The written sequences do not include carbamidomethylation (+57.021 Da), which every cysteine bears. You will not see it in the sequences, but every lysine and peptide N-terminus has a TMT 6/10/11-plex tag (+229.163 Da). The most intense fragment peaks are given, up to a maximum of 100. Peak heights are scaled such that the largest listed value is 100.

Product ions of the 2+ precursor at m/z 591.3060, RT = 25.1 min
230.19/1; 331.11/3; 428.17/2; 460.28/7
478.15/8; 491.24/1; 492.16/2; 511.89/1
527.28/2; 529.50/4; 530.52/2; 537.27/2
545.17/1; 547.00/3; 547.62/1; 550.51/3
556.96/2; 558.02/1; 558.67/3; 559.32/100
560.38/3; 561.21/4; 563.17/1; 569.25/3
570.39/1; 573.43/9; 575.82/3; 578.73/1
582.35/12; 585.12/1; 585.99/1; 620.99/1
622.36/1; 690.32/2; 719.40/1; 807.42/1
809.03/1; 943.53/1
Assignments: y4 at 492.16; b1 at 331.11; b3 at 561.21; b4 at 690.32; p-H2O^2+ at 582.35
Plausible peptides: {"TTEEGM(+15.99)IR": "90%"}
Modified residues: oxidation on M6 | Elemental formula: C45[13C]4H85N12[15N]O18S | Calculated mass: 1180.5961 Da | Backbone bonds with an ion: 3 of 7 | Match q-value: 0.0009 | Residues the ladder does not order: T2-E3, G5-R8

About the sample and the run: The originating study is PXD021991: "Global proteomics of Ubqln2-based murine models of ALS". Species listed for the study: Homo sapiens and Mus musculus. Experimental condition: material: hippocampus; tmt channels: Ubqln2 knockout and wild type littermates mixed; method: TMT10-plex SPS-MS3, Orbitrap Fusion; fraction: 6. Digested with trypsin. The fragments were produced by CID. Fragments were measured at unit resolution, so match them within 0.5 m/z.